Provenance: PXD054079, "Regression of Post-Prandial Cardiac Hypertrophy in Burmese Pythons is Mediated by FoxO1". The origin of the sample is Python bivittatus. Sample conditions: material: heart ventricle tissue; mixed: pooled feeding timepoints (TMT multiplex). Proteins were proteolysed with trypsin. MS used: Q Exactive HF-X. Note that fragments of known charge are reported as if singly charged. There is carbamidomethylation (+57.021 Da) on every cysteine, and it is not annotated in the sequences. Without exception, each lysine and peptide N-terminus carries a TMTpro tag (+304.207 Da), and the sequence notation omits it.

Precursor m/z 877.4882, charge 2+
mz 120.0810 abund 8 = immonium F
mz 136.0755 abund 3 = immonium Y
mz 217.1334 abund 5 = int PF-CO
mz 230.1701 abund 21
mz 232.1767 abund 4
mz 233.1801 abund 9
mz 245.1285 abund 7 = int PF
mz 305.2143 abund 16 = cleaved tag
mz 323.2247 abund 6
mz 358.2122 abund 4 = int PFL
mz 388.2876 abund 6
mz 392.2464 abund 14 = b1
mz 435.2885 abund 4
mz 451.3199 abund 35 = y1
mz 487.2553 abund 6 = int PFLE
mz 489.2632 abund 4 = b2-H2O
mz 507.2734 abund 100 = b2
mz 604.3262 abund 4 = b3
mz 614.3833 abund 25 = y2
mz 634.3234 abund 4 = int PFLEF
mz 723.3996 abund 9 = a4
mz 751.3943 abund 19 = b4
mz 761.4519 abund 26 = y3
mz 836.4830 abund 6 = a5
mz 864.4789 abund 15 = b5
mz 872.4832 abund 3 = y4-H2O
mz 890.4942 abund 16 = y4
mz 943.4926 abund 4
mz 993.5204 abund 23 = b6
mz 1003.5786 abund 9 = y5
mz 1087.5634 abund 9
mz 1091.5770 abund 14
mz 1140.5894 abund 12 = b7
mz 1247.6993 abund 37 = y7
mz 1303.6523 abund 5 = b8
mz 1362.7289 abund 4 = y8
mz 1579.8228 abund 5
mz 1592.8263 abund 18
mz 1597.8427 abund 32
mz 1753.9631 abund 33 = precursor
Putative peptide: SDPFLEFYK
Match confidence: confident
Mods: only the fixed ones | Elemental formula: C72[13C]14H126N12[15N]4O22 | Calculated mass: 1752.9584 Da | Precursor mass error: +2.0 ppm | Intensity explained: 77% | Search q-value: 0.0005 | Neutral mass: 1752.962 Da | Residues the ladder does not order: none